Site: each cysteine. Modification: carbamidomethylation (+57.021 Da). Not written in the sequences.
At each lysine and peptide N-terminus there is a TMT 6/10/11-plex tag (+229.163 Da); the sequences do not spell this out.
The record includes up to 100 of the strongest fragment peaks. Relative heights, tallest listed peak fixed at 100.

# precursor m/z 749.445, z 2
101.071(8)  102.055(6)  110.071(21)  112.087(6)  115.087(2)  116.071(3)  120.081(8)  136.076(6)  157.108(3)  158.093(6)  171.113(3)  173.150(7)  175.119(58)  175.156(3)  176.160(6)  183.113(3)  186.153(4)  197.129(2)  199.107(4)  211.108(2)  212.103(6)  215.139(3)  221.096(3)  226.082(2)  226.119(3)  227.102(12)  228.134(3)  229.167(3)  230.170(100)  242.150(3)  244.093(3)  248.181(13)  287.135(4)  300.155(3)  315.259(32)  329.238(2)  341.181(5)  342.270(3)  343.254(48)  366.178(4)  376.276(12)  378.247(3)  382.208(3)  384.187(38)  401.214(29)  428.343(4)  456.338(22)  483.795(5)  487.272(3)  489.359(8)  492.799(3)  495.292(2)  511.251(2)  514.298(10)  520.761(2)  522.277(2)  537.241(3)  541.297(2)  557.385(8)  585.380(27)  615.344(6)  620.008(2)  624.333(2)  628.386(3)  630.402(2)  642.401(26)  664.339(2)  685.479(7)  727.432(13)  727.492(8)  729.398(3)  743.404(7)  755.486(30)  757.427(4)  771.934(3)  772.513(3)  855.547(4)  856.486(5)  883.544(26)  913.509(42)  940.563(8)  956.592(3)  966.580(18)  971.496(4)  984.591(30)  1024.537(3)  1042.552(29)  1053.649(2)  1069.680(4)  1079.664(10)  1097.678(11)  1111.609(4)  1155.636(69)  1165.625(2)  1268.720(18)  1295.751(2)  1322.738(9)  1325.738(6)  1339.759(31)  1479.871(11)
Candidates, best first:
1) ILEGLQTLPER (confident)
Modifications: only the fixed ones
Theoretical neutral mass: 1496.8765 Da
Cleavages seen: 9 of 10
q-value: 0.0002
Neutral mass: 1496.875 Da
Peak labels: 230.170 cleaved tag; 1155.636 y10; 175.119 y1; 343.254 b1; 913.509 y8; 384.187 y3-17; 315.259 a1; 755.486 b5; 984.591 b7; 401.214 y3; 1042.552 y9; 585.380 b3; 883.544 b6; 642.401 b4; 456.338 b2; 966.580 b7-18; 227.102 internal-PE; 1097.678 b8; 514.298 y4; 1079.664 b8-18; 101.071 immonium Q; 727.492 a5; 557.385 a3; 743.404 y6; 112.087 immonium R-17; 102.055 immonium E; 158.093 y1-17; 615.344 y5; 856.486 y7; 287.135 y2-17; 428.343 a2; 1069.680 a8; 199.107 internal-PE-28; 855.547 a6; 1024.537 y9-18; 956.592 a7; 300.155 internal-LEG; 242.150 internal-LQ; 215.139 internal-TL; 171.113 internal-GL; 157.108 y1-18; 197.129 internal-TL-18

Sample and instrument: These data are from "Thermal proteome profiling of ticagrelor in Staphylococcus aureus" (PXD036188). The sample material stems from Staphylococcus aureus. Two-dimensional thermal proteome profiling (temperature and ticagrelor concentration) was used to find proteins whose stability or abundance changes when Staphylococcus aureus lysate or live cells are exposed to the antiplatelet drug ticagrelor. This was part of a study of drug combinations in Gram-positive bacteria, where ticagrelor synergised with cationic antibiotics. The sample: tmt mix: ticagrelor doses and temperatures (2D thermal proteome profiling). Proteolysis: trypsin. MS/MS acquired on Q Exactive.